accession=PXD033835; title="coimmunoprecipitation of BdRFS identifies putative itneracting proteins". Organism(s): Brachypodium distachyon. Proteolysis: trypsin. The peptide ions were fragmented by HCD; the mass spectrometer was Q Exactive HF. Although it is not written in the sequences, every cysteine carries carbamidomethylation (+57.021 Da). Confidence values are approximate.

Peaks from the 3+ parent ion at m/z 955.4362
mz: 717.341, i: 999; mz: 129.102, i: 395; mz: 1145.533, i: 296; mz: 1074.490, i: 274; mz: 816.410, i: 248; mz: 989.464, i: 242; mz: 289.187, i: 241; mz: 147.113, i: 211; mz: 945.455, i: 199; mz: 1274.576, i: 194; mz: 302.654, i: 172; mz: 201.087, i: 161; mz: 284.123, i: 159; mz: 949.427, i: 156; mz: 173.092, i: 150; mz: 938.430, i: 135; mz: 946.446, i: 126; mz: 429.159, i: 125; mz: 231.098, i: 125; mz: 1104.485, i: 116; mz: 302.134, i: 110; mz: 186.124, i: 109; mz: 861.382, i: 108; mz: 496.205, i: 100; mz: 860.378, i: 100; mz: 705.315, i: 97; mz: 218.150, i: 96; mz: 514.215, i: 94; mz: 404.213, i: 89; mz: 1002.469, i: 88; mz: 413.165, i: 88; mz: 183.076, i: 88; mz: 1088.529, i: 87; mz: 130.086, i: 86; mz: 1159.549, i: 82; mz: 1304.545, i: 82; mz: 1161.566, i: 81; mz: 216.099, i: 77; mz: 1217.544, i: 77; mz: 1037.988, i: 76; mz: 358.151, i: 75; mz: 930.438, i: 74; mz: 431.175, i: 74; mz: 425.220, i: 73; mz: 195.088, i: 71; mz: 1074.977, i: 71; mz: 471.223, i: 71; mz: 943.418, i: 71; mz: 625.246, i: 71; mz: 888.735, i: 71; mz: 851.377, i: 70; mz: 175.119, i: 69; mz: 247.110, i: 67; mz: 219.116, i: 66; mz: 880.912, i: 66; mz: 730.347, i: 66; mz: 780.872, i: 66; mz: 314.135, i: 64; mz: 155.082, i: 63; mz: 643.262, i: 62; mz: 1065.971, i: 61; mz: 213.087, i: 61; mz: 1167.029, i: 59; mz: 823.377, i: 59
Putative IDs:
* EATETEEAKDAETGKEAEEVPSEDAAK - confident
Elemental formula: C116H186N30O54 | Calculated monoisotopic mass: 2863.2731 Da | Precursor error: +4.8 ppm | Share of listed intensity explained: 73% | Cleavages seen: 20 of 26 | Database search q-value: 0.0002
Peaks accounted for: 129.102 is y1-H2O; 130.086 is y1-NH3; 147.113 is y1; 173.092 is a2; 183.076 is b2-H2O; 186.124 is int(GK); 201.087 is b2; 213.087 is int(TE-H2O); 218.150 is y2; 231.098 is int(TE); 284.123 is b3-H2O; 289.187 is y3; 302.134 is b3; 314.135 is int(PSE); 404.213 is y4; 413.165 is b4-H2O; 429.159 is int(PSED); 431.175 is b4; 514.215 is b5-H2O; 643.262 is b6-H2O; 717.341 is y7; 730.347 is y14 2+; 780.872 is y15 2+; 816.410 is y8; 851.377 is b16-H2O 2+; 860.378 is b16 2+; 880.912 is y17 2+; 888.735 is y25 3+; 938.430 is y18 2+; 945.455 is y9; 949.427 is prec-H2O 3+; 1002.469 is y19 2+; 1037.988 is y20 2+; 1065.971 is b20-NH3 2+; 1074.490 is y10; 1145.533 is y11; 1167.029 is y22 2+; 1217.544 is y23 2+; 1274.576 is y12; 1304.545 is b12